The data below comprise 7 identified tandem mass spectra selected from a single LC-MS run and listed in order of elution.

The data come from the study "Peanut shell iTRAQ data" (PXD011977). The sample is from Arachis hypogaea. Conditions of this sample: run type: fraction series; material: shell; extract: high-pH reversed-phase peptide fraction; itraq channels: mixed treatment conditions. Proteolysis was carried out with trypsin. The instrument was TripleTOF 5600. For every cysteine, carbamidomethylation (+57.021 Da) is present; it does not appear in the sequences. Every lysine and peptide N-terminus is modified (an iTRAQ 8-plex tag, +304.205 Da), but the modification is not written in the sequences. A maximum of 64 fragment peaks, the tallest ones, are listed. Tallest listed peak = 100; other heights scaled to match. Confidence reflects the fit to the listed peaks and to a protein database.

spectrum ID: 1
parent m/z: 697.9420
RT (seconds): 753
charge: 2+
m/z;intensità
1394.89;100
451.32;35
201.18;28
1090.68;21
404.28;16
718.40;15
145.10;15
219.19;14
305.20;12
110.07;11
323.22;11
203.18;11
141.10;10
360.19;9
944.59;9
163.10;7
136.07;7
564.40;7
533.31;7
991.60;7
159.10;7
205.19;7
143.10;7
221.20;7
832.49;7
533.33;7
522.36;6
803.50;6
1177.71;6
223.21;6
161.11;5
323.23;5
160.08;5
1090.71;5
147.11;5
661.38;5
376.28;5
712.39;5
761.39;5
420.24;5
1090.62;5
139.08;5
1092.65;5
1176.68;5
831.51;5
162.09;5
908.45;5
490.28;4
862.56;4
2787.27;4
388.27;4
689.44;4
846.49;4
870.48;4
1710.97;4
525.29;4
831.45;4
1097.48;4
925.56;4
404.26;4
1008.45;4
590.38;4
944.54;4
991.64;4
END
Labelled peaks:
m/z 404.28: b1
m/z 451.32: y1
m/z 533.33: b2
m/z 564.40: y2
m/z 661.38: b3
m/z 689.44: precursor-NH3^2+
m/z 718.40: b4
m/z 862.56: y5
m/z 944.59: b6
m/z 991.60: y6
Match: VEQGIIK, high
Formula: C49[13C]14H111N15[15N]2O17; Calculated monoisotopic mass: 1393.8754 Da; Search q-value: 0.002

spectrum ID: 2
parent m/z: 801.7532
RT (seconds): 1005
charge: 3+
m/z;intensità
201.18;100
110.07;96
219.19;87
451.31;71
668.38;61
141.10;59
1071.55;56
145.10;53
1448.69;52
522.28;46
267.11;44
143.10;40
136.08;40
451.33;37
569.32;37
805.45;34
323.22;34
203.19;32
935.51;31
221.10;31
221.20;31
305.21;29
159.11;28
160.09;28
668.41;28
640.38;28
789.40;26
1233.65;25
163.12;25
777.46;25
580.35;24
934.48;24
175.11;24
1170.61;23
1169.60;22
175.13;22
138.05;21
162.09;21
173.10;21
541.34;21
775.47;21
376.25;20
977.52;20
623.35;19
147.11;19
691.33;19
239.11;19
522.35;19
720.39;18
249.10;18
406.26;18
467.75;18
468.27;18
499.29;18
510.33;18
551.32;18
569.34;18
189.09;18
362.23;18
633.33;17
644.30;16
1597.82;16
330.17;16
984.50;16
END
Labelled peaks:
m/z 110.07: imm(H)
m/z 136.08: imm(Y)
m/z 305.21: intact tag
m/z 406.26: b1
m/z 451.31: y1
m/z 467.75: b5^2+
m/z 551.32: b2-H2O
m/z 569.32: b2
m/z 580.35: y2
m/z 640.38: a3
m/z 668.38: b3
m/z 805.45: b4
m/z 934.48: b5
m/z 1071.55: b6
m/z 1170.61: b7
m/z 1233.65: y7
m/z 1448.69: b9
Match: TYVHEHVYDEFVEK, very high
Formula: C97[13C]14H163N25[15N]2O32; Calculated monoisotopic mass: 2402.2368 Da; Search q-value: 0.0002

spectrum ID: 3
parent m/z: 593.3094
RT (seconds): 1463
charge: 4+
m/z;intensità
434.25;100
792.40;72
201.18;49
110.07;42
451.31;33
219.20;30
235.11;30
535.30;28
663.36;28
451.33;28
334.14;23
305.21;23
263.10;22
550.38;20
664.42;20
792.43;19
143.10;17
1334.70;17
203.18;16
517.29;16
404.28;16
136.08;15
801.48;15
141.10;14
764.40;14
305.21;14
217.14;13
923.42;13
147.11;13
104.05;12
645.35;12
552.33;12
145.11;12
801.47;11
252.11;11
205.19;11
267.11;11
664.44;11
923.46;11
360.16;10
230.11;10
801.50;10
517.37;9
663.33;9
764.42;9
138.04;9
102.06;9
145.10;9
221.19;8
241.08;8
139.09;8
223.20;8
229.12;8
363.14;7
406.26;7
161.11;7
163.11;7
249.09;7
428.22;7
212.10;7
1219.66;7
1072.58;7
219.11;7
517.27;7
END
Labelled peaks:
m/z 104.05: imm(M)
m/z 110.07: imm(H)
m/z 235.11: DF-CO internal
m/z 249.09: EH-H2O internal
m/z 252.11: HN internal
m/z 263.10: DF internal
m/z 267.11: EH internal
m/z 305.21: intact tag
m/z 406.26: a1
m/z 434.25: b1
m/z 451.31: y1
m/z 517.29: b2-H2O
m/z 535.30: b2
m/z 550.38: y2
m/z 645.35: b3-H2O
m/z 663.36: b3
m/z 664.42: y3
m/z 764.40: a4
m/z 792.40: b4
m/z 801.48: y4
m/z 923.46: b5
m/z 1072.58: y7
m/z 1219.66: y8
m/z 1334.70: y9
Match: ETQEMIDFAAEHNVK, very high
Formula: C89[13C]14H164N26[15N]2O33S; Calculated monoisotopic mass: 2369.2147 Da; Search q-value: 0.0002

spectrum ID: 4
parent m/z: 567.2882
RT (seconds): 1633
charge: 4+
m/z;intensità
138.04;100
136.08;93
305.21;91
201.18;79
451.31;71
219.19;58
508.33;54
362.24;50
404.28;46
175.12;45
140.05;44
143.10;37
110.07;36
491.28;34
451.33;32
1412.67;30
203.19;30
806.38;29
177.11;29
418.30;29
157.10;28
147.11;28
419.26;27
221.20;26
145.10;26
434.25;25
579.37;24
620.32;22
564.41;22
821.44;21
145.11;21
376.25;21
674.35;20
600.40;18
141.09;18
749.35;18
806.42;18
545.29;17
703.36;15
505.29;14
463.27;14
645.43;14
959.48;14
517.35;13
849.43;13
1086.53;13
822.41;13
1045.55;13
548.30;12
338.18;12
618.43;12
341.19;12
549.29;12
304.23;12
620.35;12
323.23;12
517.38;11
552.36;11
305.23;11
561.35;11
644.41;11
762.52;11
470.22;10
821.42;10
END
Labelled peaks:
m/z 110.07: imm(H)
m/z 175.12: y1
m/z 362.24: b1
m/z 491.28: b2
m/z 620.32: b3
m/z 674.35: y6
m/z 703.36: b4-H2O
m/z 821.42: y7
m/z 849.43: b5
m/z 1086.53: y9
Match: GEETQVTMQHFEAAIDR, high
Formula: C89[13C]7H152N27[15N]O33S; Calculated monoisotopic mass: 2265.1002 Da; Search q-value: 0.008

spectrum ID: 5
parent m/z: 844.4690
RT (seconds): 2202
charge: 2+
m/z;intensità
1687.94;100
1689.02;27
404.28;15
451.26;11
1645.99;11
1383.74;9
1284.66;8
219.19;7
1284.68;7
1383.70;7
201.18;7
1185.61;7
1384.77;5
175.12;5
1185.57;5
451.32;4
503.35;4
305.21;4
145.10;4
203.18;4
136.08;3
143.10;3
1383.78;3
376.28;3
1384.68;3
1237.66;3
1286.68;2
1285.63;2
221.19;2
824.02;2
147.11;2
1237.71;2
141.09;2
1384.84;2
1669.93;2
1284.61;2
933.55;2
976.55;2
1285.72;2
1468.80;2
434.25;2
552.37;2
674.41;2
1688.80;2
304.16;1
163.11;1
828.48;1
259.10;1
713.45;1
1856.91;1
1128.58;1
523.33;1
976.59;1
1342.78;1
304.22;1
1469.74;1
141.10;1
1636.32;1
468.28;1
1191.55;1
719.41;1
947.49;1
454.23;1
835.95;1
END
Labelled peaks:
m/z 136.08: imm(Y)
m/z 175.12: y1
m/z 376.28: a1
m/z 404.28: b1
m/z 451.26: y3
m/z 503.35: b2
m/z 674.41: b4
m/z 835.95: precursor-NH3^2+
m/z 1128.58: y9
m/z 1185.61: y10
m/z 1237.66: b9
m/z 1284.66: y11
m/z 1383.70: b10-NH3
m/z 1687.94: precursor
Match: VVGNFSTLDYLR, very high
Formula: C70[13C]7H122N19[15N]O22; Calculated monoisotopic mass: 1686.9248 Da; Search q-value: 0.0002

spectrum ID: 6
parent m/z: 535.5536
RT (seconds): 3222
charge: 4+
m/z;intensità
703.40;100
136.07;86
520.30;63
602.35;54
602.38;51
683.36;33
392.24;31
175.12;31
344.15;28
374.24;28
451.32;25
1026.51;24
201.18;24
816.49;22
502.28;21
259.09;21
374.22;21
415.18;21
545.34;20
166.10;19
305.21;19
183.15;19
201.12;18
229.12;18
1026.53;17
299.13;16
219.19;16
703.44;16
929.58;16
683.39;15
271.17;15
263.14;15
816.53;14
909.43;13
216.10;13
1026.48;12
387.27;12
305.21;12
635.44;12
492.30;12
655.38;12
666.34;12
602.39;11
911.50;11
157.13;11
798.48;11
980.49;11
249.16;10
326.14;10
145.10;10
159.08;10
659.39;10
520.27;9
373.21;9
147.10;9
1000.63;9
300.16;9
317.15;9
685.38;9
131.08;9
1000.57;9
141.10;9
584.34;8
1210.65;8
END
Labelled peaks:
m/z 136.07: imm(Y)
m/z 175.12: y1
m/z 201.12: TV internal
m/z 216.10: TGG internal
m/z 229.12: LD internal
m/z 271.17: y2-NH3
m/z 300.16: DIA internal
m/z 317.15: TGGT internal
m/z 344.15: LDD internal
m/z 387.27: y3
m/z 392.24: b1
m/z 415.18: DDIA internal
m/z 492.30: a2
m/z 502.28: b2-H2O
m/z 520.30: b2
m/z 545.34: y5
m/z 602.35: y6
m/z 655.38: a3
m/z 666.34: b3-NH3
m/z 683.36: b3
m/z 703.40: y7
m/z 798.48: y8-H2O
m/z 816.49: y8
m/z 911.50: b5
m/z 929.58: y9
m/z 1000.63: y10
m/z 1026.51: b6
Match: SQYLDDIAILTGGTVIR, very high
Formula: C88[13C]7H159N24[15N]O30; Calculated monoisotopic mass: 2138.1890 Da; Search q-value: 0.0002

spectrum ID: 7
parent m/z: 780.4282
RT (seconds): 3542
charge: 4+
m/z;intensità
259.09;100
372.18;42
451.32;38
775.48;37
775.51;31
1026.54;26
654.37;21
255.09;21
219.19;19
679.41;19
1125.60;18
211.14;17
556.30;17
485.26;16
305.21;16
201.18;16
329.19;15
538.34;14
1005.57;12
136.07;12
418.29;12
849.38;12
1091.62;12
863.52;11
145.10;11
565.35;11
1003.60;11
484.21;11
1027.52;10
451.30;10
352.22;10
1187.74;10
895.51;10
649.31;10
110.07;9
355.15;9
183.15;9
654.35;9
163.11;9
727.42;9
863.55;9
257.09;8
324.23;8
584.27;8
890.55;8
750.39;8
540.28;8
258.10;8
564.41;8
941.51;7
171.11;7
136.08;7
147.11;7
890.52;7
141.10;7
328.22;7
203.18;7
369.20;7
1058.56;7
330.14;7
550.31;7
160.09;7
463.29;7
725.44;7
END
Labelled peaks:
m/z 305.21: intact tag
m/z 329.19: y3
m/z 418.29: b1
m/z 540.28: y5-NH3
m/z 565.35: b2
m/z 654.35: y6
m/z 679.41: b3
m/z 775.48: b4-NH3
m/z 863.52: b5
m/z 895.51: y8
m/z 1058.56: y9
m/z 1091.62: b7
Match: LFNLAIDPLLPEQEYYLQPVEPGR, high
Formula: C139[13C]7H224N33[15N]O41; Calculated monoisotopic mass: 3117.6693 Da; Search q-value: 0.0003